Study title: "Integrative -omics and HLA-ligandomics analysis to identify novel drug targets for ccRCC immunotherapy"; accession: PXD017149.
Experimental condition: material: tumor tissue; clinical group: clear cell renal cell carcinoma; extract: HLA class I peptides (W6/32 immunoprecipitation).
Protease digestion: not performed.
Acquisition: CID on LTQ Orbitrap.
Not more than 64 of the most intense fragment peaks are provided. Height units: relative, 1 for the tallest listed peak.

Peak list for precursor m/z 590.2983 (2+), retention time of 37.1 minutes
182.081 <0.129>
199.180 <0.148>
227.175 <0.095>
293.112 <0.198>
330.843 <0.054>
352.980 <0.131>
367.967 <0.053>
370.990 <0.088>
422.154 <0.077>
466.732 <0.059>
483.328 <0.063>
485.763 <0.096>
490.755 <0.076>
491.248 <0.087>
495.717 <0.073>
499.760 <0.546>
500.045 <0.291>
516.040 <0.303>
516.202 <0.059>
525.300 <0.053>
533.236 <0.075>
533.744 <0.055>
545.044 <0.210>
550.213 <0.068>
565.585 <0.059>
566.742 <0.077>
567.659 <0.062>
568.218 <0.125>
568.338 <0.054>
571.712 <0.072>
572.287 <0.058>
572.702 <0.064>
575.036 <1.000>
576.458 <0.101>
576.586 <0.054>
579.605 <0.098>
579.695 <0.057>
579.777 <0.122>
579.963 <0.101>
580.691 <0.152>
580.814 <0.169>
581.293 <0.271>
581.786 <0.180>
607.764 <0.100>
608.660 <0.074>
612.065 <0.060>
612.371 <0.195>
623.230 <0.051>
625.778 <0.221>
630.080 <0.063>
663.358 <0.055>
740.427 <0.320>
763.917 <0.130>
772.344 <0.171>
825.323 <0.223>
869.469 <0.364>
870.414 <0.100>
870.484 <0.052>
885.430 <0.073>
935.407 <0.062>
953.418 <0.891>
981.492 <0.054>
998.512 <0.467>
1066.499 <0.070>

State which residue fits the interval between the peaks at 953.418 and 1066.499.
Observed 113.081, residue mass 113.084, matched to leucine or isoleucine (L/I).

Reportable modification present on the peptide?
None to report.

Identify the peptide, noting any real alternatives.
1. ILKQEQEEY	0.99

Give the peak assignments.
y(7): 953.418
b(8)^2: 499.760
b(8): 998.512
b(7): 869.469
b(6): 740.427
precursor-H2O^2: 581.293
y(6): 825.323
y(2)-H2O: 293.112
b(5): 612.371
precursor-NH3^2: 581.786
a(2): 199.180
y(1): 182.081
y(4): 568.218
b(2): 227.175
b(8)-NH3^2: 491.248
y(3)-H2O: 422.154
b(8)-H2O^2: 490.755
y(8): 1066.499
y(4)-H2O: 550.213
b(4): 483.328
y(7)-H2O: 935.407
b(8)-NH3: 981.492

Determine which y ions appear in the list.
y1, y4, y6, y7 and y8.

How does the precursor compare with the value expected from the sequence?
By calculation the m/z is 590.2982, which means an error of +0.1 ppm.

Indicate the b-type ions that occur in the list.
b2, b4, b5, b6, b7 and b8.

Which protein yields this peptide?
Unconventional myosin-Ig (MYO1G, B0I1T2), residues 427 to 435.